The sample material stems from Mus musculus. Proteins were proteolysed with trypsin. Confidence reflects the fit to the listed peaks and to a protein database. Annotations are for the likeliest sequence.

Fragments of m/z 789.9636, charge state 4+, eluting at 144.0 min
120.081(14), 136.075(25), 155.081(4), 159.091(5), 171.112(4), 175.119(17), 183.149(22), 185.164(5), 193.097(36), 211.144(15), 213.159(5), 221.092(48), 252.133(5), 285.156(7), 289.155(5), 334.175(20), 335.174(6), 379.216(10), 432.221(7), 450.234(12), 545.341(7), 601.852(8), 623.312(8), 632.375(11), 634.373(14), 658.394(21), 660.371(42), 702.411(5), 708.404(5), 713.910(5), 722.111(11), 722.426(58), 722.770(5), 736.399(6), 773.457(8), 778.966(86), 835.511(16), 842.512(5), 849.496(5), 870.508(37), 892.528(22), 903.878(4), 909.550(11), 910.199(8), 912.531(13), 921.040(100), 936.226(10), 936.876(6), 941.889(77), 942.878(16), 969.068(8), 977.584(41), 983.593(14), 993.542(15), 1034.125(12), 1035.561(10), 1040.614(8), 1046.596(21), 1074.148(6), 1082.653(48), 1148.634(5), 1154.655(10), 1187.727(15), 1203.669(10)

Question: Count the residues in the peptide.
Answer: It contains 30 residues.

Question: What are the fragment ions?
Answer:
ion	m/z
y1+ +R	175.119
y5+	545.341
y6+ +Y	708.404
y8+ +AL	892.528
y10+ +PG	1046.596
y11++ +R	601.852
y12++ +L	658.394
y13++ +Q	722.426
y14++ +L	778.966
y15++ +L	835.511
y17++ +GN	921.040
y18++ +L	977.584
y19++ +L	1034.125
y20++ +P	1082.653
y20+++	722.111
y22++ +PL	1187.727
y26+++	909.550
y27+++ +P	941.889
b2+ +GY	221.092
b3+ +L	334.175
b10+	993.542
b12+ +PL	1203.669
y13-NH3++	713.910
y17-NH3++	912.531
y18-NH3++	969.068
y20-NH3++	1074.148
a2+	193.097
internal-PG	155.081
internal-LG	171.112
internal-LP-CO	183.149
internal-LP	211.144
internal-PPG	252.133
internal-LGN	285.156
internal-PPGPT	450.234
imm Y	136.075

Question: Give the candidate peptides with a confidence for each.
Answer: GYLPPGPTPLPLLGNLLQLRPGALYSGLLR (0.99)

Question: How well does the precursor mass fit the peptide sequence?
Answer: Theoretical m/z 789.9629; mass error +0.9 ppm.

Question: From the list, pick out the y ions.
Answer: y1, y5, y6, y8, y10, y11, y12, y13, y14, y15, y17, y18, y19, y20, y22, y26 and y27.

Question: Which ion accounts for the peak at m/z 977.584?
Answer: Peak m/z 977.584 -> y18++: the last 18 residues (LGNLLQLRPGALYSGLLR), charge 2+.

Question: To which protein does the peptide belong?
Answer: Cytochrome P450 2S1 (Cyp2s1, Q9DBX6), residues 31 to 60.